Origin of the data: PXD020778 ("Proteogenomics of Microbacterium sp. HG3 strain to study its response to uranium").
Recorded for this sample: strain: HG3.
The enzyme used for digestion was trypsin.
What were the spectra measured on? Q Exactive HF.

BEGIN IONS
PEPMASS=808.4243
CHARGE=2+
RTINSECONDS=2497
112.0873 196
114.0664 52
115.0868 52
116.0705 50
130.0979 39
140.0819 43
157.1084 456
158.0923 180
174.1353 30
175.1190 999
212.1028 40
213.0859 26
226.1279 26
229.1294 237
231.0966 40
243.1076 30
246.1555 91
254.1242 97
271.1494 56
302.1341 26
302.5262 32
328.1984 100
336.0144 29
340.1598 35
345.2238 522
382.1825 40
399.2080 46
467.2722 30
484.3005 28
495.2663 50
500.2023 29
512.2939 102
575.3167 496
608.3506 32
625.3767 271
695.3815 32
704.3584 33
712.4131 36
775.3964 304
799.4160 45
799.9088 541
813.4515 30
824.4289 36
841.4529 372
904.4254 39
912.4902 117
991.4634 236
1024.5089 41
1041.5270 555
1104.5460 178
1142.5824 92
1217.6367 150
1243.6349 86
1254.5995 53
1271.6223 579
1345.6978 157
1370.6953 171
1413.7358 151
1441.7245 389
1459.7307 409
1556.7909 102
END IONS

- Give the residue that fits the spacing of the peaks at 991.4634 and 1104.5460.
  Between the peaks lies a gap of 113.0826, matching leucine or isoleucine (L/I), for which the residue mass is 113.0841.

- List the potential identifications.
  RNQLISEAETEVAR (99%)

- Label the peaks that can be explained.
  112.0873 R-NH3 immonium; 157.1084 y1-H2O; 158.0923 y1-NH3; 175.1190 y1; 213.0859 int(ET-H2O); 229.1294 y2-NH3; 231.0966 int(ET); 243.1076 int(NQ); 246.1555 y2; 254.1242 b2-NH3; 271.1494 b2; 302.1341 int(AET); 328.1984 y3-NH3; 345.2238 y3; 382.1825 b3-NH3; 399.2080 b3; 484.3005 a4; 495.2663 b4-NH3; 512.2939 b4; 575.3167 y5; 608.3506 b5-NH3; 625.3767 b5; 695.3815 b6-NH3; 704.3584 y6; 712.4131 b6; 775.3964 y7; 799.4160 parent-H2O^2; 799.9088 parent-NH3^2; 824.4289 b7-NH3; 841.4529 b7; 904.4254 y8; 912.4902 b8; 991.4634 y9; 1024.5089 b9-NH3; 1041.5270 b9; 1104.5460 y10; 1142.5824 b10; 1217.6367 y11; 1243.6349 a11; 1254.5995 b11-NH3; 1271.6223 b11; 1345.6978 y12; 1370.6953 b12; 1413.7358 a13; 1441.7245 b13; 1459.7307 y13

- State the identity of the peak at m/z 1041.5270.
  The ion at m/z 1041.5270 is b9, corresponding to the first 9 residues (RNQLISEAE), charge 1+.